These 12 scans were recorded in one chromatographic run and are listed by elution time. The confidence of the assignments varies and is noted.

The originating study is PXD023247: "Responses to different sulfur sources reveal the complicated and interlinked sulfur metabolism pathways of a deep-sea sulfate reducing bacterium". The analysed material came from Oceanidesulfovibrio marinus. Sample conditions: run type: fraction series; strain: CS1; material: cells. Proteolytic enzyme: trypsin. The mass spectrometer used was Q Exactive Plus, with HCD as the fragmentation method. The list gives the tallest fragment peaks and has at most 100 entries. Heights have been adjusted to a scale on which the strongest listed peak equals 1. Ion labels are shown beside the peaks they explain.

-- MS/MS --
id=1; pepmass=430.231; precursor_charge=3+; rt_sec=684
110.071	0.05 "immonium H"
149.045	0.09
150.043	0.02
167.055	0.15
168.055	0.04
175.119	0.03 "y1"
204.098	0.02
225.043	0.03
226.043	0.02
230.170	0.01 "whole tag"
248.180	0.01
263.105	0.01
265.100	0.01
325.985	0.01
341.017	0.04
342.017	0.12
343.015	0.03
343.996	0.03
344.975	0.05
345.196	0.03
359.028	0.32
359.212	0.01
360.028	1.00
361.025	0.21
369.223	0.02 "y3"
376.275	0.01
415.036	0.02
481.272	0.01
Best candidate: [+229.1629]-MDIGHHPPR
Match confidence: high
Also possible: none close
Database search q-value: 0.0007
Observed mass: 1287.671 Da

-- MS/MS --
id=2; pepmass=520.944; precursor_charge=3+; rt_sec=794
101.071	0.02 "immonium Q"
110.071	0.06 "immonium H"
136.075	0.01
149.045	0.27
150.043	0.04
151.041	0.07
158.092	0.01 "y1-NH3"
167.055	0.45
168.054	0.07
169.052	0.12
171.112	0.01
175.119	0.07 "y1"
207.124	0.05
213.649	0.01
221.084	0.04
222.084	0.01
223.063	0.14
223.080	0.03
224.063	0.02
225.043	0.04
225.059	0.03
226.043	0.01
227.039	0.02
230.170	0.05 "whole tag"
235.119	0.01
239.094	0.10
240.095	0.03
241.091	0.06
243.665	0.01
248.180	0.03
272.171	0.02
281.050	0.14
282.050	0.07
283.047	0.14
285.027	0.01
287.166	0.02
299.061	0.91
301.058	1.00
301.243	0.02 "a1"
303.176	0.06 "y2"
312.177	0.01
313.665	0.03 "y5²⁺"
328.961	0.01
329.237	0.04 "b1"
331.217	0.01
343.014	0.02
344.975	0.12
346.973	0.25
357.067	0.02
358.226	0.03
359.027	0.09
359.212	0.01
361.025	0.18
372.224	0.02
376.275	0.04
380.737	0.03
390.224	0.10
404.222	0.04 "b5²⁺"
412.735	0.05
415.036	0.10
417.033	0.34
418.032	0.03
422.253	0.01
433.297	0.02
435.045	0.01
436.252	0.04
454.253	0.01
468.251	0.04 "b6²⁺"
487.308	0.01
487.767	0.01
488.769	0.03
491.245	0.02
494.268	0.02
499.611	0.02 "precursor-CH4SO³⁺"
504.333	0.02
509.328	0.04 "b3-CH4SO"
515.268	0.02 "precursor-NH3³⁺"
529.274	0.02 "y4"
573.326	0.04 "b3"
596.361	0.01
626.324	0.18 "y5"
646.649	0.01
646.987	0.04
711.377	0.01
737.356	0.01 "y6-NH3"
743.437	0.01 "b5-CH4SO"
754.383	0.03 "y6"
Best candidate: [+229.1629]-VPM[+15.9949]PHQPPEQR
Match confidence: high
Also possible: none close
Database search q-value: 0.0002
From protein: NADPH-dependent glutamate synthase (gltA, A0ABX6NG49)
Protein's organism: Oceanidesulfovibrio marinus
Observed mass: 1559.810 Da

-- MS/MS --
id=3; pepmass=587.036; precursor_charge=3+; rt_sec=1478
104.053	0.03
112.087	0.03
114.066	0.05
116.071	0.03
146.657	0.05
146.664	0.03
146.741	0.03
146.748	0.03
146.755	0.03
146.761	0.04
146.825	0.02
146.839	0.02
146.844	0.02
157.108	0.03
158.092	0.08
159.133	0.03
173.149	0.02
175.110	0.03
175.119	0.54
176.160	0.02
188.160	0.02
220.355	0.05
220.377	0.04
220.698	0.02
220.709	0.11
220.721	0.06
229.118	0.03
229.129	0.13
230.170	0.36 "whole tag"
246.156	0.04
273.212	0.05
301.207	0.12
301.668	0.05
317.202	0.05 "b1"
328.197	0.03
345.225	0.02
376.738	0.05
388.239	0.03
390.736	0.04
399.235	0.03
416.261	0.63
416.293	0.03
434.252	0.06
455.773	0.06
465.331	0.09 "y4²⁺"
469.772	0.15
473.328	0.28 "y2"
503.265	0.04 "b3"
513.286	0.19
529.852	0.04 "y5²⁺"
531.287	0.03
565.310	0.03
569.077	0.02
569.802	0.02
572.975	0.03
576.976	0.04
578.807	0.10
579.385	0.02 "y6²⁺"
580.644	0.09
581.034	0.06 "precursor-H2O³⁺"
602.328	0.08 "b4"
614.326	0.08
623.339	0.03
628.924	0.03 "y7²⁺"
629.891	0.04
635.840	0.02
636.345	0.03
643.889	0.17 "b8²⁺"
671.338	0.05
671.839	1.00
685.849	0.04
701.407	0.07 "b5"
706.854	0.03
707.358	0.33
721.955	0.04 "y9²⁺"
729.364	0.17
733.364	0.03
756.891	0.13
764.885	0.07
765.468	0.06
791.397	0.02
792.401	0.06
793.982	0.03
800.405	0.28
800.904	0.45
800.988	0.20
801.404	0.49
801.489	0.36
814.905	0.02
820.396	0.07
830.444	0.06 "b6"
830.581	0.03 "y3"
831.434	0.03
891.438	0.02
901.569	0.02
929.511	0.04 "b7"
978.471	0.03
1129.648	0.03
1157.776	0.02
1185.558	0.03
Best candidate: [+229.1629]-SGEVVEVK[+229.1629]PK[+229.1629]
Match confidence: high
Also possible: none close
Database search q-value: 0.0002
From protein: Integration host factor subunit beta (DQK91_20845, A0A6P1ZEJ2)
Protein's organism: Oceanidesulfovibrio marinus
Observed mass: 1758.086 Da

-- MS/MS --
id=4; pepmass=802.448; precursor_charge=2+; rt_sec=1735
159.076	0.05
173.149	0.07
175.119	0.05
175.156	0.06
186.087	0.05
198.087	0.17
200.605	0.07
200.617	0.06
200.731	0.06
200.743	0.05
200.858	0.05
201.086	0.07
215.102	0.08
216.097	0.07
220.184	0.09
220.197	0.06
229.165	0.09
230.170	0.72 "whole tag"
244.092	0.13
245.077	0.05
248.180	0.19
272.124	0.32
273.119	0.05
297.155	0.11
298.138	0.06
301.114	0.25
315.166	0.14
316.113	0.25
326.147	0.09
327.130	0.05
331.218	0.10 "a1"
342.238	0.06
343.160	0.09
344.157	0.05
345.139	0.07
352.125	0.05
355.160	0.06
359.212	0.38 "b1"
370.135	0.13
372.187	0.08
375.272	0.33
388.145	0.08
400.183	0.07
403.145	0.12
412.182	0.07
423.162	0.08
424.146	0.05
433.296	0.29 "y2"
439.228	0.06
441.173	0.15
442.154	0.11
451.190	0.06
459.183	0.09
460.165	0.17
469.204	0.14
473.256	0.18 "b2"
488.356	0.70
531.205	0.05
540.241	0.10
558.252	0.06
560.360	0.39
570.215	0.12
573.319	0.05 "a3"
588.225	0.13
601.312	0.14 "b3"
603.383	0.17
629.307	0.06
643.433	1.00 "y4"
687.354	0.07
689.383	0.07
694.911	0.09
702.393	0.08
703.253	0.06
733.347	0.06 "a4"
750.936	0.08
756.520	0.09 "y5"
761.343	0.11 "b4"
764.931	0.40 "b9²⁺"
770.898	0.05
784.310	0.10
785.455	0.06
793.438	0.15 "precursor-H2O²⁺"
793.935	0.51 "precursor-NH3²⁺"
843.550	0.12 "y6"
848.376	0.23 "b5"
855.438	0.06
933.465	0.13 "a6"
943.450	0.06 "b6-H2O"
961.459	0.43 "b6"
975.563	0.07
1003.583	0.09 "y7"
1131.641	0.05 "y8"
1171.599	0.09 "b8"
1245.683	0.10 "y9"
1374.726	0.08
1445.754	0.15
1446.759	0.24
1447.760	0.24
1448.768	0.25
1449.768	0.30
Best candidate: [+229.1629]-ENQC[+57.0215]SLPLK[+229.1629]G
Match confidence: very high
Also possible: none close
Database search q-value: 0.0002
Observed mass: 1602.881 Da

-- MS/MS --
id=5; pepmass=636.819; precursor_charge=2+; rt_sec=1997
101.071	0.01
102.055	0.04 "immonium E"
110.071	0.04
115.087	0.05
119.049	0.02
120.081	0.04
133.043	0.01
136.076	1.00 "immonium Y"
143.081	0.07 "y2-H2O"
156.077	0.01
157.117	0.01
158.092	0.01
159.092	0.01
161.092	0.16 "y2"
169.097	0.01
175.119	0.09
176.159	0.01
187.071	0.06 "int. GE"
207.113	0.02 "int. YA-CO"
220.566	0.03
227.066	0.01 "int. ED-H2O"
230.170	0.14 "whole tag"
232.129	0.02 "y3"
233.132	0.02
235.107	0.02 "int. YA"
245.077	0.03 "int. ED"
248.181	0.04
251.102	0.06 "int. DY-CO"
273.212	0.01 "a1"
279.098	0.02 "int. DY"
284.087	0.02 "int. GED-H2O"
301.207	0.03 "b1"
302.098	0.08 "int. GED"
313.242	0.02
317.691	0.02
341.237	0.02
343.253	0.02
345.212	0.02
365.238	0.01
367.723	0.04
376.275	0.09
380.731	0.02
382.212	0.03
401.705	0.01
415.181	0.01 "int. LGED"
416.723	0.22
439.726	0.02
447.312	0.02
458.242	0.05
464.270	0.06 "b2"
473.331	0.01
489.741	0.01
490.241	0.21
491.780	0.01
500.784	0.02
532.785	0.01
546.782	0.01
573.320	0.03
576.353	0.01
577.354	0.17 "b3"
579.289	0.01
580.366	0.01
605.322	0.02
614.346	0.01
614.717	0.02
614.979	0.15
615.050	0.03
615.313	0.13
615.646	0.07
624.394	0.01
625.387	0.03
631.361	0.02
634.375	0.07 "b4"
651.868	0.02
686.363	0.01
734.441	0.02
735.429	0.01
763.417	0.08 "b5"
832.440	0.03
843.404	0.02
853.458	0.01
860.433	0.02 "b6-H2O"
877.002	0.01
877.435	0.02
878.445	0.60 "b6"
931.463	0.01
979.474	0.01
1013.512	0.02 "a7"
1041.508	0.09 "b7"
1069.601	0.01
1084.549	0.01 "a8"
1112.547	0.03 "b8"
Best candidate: [+229.1629]-AYLGEDYAAA
Match confidence: very high
Also possible: none close
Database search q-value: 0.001
From protein: ABC transporter ATP-binding protein (DQK91_17990, A0A6P1ZBS9)
Protein's organism: Oceanidesulfovibrio marinus
Observed mass: 1271.623 Da

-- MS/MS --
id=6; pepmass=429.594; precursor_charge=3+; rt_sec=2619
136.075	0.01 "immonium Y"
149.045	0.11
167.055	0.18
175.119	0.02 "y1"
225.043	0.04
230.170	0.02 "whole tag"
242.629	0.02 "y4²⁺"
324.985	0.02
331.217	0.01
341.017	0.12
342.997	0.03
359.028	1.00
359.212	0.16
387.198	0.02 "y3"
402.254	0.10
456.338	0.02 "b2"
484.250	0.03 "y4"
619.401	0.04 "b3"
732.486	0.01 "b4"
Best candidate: [+229.1629]-ILYLAPPDR
Match confidence: high
Also possible: none close
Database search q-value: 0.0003
Observed mass: 1285.760 Da

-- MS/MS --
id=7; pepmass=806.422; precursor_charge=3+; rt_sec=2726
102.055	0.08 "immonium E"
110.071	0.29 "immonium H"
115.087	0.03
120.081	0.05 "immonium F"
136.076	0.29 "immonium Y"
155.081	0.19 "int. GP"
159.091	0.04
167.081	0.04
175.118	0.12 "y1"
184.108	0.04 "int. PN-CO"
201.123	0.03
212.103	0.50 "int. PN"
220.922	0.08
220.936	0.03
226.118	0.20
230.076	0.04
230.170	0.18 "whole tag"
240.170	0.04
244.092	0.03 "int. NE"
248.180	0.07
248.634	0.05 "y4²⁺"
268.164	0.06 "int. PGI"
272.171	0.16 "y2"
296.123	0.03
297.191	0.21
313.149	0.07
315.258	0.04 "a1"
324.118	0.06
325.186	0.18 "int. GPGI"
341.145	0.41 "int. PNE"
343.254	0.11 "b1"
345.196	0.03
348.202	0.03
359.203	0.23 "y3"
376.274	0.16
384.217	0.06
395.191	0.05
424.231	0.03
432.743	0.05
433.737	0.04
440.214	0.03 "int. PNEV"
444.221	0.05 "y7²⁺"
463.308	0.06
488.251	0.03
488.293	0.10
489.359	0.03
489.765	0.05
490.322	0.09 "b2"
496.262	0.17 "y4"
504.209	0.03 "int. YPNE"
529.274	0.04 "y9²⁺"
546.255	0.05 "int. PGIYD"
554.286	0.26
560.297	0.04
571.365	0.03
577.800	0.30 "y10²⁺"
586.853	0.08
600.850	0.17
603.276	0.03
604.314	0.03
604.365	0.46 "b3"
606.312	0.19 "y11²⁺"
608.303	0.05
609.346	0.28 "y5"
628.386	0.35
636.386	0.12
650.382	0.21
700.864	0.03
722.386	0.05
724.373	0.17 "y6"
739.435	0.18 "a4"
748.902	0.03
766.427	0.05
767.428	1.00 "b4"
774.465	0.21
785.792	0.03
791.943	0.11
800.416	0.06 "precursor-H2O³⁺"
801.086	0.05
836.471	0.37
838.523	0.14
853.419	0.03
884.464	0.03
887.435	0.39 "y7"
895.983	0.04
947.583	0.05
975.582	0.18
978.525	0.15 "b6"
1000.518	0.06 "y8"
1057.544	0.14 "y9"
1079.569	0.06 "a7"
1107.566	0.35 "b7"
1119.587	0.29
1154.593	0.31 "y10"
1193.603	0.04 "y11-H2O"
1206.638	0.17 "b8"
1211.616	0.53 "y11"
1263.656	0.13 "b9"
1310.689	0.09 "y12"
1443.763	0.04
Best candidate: [+229.1629]-LFNYPNEVGPGIYDIHSPR
Match confidence: very high
Also possible: none close
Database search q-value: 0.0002
From protein: 5-methyltetrahydropteroyltriglutamate--homocysteine methyltransferase (metE, A0ABX6NJU3)
Protein's organism: Oceanidesulfovibrio marinus
Observed mass: 2416.244 Da
Likely also present: [+229.1629]-LLGDPIHPQVPADPEFSK[+229.1629] (3+, m/z 806.79): y1 376.274, y2 463.308, b4 628.386, y5 836.471, b6 838.523, b7 975.582, y8 1119.587, y11 1443.763

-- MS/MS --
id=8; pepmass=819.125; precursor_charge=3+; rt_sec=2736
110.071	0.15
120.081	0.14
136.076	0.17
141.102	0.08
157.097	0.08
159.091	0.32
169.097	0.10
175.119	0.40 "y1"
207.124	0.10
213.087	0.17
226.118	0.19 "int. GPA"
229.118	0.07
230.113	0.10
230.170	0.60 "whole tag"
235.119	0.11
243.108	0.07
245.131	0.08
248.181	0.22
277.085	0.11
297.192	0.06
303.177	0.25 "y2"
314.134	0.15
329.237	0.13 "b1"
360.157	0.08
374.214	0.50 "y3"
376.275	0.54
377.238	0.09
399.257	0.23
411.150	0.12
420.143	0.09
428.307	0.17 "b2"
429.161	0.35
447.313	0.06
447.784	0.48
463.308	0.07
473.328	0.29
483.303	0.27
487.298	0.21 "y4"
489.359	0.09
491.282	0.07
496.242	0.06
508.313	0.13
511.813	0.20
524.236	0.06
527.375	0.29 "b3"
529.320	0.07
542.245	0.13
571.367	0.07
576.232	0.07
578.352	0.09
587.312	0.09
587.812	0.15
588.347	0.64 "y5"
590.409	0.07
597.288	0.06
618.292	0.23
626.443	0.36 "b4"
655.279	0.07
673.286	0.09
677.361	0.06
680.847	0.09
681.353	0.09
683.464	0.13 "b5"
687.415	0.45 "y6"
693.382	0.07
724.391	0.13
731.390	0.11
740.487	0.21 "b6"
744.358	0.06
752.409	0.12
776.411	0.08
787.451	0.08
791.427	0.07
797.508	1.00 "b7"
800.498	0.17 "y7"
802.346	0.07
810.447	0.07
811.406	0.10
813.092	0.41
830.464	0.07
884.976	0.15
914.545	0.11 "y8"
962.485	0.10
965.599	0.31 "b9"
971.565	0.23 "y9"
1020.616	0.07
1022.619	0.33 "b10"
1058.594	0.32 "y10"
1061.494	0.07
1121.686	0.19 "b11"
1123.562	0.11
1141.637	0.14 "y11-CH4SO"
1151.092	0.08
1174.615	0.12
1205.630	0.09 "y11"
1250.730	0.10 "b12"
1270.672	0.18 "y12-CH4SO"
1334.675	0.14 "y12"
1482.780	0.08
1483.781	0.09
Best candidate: [+229.1629]-VVVVGGGPAGVEM[+15.9949]SGNLVTLAQR
Match confidence: very high
Also possible: none close
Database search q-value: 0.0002
Observed mass: 2454.353 Da

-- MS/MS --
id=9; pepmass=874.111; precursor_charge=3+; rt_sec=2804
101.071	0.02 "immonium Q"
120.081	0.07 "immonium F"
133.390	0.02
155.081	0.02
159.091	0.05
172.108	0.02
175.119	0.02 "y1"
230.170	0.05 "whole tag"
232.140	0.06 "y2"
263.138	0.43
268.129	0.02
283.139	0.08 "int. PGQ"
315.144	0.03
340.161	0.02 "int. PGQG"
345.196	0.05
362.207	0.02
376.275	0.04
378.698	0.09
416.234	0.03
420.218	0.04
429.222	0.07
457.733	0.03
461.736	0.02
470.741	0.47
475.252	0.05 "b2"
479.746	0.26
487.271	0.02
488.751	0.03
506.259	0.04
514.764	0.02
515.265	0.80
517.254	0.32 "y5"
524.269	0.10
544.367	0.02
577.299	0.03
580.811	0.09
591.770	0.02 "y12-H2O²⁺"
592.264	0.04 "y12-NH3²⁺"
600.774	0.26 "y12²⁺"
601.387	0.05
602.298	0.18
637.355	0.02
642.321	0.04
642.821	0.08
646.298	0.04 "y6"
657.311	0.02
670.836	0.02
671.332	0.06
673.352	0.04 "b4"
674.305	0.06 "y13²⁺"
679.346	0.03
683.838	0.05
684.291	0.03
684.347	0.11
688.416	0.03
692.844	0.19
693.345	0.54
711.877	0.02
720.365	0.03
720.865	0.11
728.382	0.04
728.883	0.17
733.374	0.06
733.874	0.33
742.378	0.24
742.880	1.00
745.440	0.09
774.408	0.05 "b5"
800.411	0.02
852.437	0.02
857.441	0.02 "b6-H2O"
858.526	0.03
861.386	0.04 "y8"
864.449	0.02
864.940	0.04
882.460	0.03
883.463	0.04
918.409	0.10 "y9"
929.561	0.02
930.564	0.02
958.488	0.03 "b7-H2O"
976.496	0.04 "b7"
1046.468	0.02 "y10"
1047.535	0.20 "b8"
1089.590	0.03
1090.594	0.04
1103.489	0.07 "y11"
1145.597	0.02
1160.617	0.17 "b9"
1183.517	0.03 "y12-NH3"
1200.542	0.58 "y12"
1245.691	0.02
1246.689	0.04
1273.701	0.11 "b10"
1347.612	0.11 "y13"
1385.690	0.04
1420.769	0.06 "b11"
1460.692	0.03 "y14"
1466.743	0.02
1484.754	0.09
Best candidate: [+229.1629]-MNPTTTTALLFPGQGSQEPGMGR
Match confidence: very high
Also possible: none close
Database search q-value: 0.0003
Observed mass: 2619.311 Da

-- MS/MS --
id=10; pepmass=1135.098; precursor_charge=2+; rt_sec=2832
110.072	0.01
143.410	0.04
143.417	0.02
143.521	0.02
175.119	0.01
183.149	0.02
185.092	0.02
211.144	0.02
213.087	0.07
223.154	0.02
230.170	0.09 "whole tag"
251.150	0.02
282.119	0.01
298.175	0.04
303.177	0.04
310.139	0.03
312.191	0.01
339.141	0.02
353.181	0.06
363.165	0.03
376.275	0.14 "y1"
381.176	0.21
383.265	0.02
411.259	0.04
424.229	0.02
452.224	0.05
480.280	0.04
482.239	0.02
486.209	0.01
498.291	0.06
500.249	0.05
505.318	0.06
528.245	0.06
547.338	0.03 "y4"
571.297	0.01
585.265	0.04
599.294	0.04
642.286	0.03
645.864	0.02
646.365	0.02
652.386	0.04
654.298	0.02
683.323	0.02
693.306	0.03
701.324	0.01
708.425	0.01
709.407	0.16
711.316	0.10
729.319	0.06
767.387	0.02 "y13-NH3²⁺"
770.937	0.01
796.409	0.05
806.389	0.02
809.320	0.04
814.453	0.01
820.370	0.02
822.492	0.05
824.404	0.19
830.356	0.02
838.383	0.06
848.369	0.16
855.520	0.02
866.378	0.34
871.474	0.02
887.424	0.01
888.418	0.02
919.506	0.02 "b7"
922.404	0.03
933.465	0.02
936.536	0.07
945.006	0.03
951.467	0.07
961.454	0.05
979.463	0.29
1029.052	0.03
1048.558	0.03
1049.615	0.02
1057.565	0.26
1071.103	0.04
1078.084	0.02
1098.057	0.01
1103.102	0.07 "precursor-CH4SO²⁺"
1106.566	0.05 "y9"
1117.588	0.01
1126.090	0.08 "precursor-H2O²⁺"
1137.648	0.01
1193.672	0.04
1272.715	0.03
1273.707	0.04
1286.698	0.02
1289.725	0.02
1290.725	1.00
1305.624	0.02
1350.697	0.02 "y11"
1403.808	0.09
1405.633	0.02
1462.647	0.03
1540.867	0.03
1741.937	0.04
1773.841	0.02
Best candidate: [+229.1629]-M[+15.9949]ITAGTVPFPM[+15.9949]LSDGGGK[+229.1629]
Match confidence: low
Also possible: none close
Observed mass: 2268.181 Da

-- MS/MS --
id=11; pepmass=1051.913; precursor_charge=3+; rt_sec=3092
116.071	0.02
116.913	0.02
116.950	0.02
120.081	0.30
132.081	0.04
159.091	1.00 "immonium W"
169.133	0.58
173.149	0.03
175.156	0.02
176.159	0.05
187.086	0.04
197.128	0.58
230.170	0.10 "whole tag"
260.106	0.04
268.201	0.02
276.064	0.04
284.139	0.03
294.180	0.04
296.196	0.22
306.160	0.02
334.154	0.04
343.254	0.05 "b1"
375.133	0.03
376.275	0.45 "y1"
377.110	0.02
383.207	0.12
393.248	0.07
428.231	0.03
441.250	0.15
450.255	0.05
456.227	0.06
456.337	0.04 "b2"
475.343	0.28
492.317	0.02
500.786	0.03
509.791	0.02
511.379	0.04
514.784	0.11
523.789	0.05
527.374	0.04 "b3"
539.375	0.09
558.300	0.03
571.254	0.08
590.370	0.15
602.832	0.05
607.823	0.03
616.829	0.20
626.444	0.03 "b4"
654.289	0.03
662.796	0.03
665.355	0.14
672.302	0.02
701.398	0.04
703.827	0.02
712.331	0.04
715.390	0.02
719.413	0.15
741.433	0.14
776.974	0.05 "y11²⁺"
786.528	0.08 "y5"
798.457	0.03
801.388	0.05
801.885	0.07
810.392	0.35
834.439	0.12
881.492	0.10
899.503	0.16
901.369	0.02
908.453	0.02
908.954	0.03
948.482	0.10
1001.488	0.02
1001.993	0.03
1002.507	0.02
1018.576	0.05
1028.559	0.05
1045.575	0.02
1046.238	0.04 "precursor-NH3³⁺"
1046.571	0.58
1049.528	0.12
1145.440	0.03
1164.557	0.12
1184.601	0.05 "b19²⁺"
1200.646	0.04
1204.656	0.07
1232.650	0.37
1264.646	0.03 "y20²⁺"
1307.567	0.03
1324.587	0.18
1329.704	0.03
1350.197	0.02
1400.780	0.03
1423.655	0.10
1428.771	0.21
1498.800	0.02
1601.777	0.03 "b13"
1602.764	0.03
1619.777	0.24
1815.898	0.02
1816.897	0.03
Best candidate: [+229.1629]-LIAVSNEEGETNDLWVRPDSPLLK[+229.1629]
Match confidence: high
Also possible: none close
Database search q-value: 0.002
From protein: Aliphatic sulfonate ABC transporter (DQK91_10350, A0A6P1ZJ64)
Protein's organism: Oceanidesulfovibrio marinus
Observed mass: 3152.717 Da

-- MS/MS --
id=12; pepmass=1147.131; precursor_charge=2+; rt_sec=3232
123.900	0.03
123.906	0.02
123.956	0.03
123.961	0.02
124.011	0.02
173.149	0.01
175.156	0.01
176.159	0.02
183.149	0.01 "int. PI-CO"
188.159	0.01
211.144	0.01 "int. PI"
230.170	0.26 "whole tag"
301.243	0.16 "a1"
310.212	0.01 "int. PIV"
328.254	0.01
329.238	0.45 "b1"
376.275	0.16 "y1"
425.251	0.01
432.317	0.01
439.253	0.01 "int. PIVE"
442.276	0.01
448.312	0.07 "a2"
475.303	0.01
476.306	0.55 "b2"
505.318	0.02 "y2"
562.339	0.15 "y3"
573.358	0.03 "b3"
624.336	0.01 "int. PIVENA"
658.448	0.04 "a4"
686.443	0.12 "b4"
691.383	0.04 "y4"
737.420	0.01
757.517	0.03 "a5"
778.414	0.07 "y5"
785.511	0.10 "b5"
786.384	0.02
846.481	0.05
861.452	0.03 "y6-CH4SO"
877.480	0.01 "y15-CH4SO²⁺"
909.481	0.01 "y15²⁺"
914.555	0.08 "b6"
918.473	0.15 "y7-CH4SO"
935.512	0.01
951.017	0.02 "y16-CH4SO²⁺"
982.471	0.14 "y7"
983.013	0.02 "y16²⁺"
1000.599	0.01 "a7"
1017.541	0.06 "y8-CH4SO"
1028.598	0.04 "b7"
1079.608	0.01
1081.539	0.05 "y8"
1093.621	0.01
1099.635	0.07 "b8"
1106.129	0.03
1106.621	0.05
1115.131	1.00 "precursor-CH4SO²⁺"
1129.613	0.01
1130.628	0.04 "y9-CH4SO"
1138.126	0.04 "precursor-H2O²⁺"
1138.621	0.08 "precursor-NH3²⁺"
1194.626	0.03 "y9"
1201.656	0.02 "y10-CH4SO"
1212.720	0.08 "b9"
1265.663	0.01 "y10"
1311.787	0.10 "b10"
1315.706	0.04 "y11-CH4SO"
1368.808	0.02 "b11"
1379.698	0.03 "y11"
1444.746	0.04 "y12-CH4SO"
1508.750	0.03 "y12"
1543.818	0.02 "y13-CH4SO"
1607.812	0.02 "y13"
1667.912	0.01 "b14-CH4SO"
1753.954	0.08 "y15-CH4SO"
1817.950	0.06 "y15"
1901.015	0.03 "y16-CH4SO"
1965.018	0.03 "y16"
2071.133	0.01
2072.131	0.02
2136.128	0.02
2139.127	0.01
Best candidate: [+229.1629]-VFPIVENALVGM[+15.9949]SEGEK[+229.1629]
Match confidence: very high
Also possible: none close
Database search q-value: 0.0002
From protein: Peptidyl-prolyl cis-trans isomerase (DQK91_18360, A0A6P1ZF70)
Protein's organism: Oceanidesulfovibrio marinus
Observed mass: 2292.247 Da